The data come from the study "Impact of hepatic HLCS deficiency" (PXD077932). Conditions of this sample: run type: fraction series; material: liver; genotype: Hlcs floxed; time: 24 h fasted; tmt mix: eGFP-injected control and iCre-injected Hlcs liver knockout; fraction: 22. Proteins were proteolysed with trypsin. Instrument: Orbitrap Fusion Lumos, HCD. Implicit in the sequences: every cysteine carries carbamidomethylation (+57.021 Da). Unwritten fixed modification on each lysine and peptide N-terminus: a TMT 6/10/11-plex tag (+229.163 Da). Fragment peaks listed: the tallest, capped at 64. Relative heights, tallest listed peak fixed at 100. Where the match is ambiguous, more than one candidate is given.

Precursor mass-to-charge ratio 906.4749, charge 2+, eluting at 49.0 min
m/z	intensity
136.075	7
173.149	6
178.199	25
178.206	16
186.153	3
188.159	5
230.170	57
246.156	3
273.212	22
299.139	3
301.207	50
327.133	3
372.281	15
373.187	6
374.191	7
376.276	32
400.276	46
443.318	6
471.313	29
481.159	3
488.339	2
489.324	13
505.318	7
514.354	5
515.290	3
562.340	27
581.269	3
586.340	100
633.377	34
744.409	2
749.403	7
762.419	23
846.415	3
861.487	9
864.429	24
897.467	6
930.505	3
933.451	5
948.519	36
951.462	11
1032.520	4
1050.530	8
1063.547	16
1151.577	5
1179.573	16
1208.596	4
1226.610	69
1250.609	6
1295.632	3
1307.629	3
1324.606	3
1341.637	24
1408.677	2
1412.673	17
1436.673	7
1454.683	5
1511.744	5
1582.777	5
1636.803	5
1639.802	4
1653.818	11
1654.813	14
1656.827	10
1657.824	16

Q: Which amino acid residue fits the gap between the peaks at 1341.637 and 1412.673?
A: The peaks are 71.036 apart, matching alanine (A) with residue mass 71.037.

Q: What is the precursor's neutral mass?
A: Result 1810.935 Da; calc: (m/z − 1.00728) × 2.

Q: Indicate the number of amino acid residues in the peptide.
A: It contains 13 residues.

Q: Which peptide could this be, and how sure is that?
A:
1. AVAN[+0.9840]YDSVEAGEK: confident

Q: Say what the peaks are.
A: imm. Y at 136.075 | whole tag at 230.170 | a1 at 273.212 | b1 at 301.207 | a2 at 372.281 | y1 at 376.276 | b2 at 400.276 | a3 at 443.318 | b3 at 471.313 | int(N[+0.9840]YDS) at 481.159 | y2 at 505.318 | y3 at 562.340 | b4 at 586.340 | y4 at 633.377 | y5-H2O at 744.409 | b5 at 749.403 | y5 at 762.419 | b6-H2O at 846.415 | y6 at 861.487 | b6 at 864.429 | prec-H2O^2 at 897.467 | y7-H2O at 930.505 | b7-H2O at 933.451 | y7 at 948.519 | b7 at 951.462 | b8-H2O at 1032.520 | b8 at 1050.530 | y8 at 1063.547 | a9 at 1151.577 | b9 at 1179.573 | y9-H2O at 1208.596 | y9 at 1226.610 | b10 at 1250.609 | b11 at 1307.629 | y10-NH3 at 1324.606 | y10 at 1341.637 | a12 at 1408.677 | y11 at 1412.673 | b12 at 1436.673 | y12 at 1511.744

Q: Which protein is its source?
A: Peroxisomal multifunctional enzyme type 2 (Hsd17b4, P51660), residues 69 to 81.

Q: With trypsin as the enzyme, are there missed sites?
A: None.